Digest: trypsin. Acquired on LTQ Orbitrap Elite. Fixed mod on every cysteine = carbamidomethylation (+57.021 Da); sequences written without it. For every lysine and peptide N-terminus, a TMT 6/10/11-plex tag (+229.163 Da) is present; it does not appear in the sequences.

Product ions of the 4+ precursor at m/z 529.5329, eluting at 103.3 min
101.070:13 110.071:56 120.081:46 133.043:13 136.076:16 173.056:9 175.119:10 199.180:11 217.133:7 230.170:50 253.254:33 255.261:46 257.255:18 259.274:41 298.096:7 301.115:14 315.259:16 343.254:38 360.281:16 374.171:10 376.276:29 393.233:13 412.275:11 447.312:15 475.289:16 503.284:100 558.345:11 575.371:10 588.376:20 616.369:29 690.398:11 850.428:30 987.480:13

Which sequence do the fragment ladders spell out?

Precursor m/z = 529.5329, charge = 4+, neutral mass = 2114.102 Da.

Start at 19.018 (water plus a proton) and follow the y series from the C-terminus:
y1 376.276: +357.258 = K(+229.16)
y2 447.312: +71.036 = A
y3 575.371: +128.059 = Q
y4 690.398: +115.027 = D
y5 850.428: +160.030 = C(+57.02)
y6 987.480: +137.052 = H
Delta (MH+ - last y): 1127.63 = a gap, not read here

b series | from N-terminus | start H+ (1.007):
b1 343.254: +342.247 = L/I with the terminal +229.16
b2 503.284: +160.030 = C(+57.02)
b3 616.369: +113.085 = L/I

Given the precursor mass, the b ion at 616.369 and the y ion at 987.480 break bonds that are 512.27 apart: a gap, not read here

Putting the steps together: LCL(512.27 Da)HCDQAK. This is not a full sequence. L stands for leucine or isoleucine, which have the same mass.

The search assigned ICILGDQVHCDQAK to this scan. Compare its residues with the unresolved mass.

512.27 Da is LGDQV, whose residues add up to 512.259.
The whole peptide comes to 2114.102 Da, against 2114.102 measured.

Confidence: 99%
Peaks accounted for: imm(Q) = 101.07, imm(H) = 110.07, imm(C(cam)) = 133.04, internal GD = 173.06, intact tag = 230.17, internal HC = 298.10, internal GDQ = 301.12, a1 = 315.26, b1 = 343.25, y1 = 376.28, y2 = 447.31, a2 = 475.29, b2 = 503.28, y3-NH3 = 558.35, y3 = 575.37, a3 = 588.38, b3 = 616.37, y4 = 690.40, y5 = 850.43, y6 = 987.48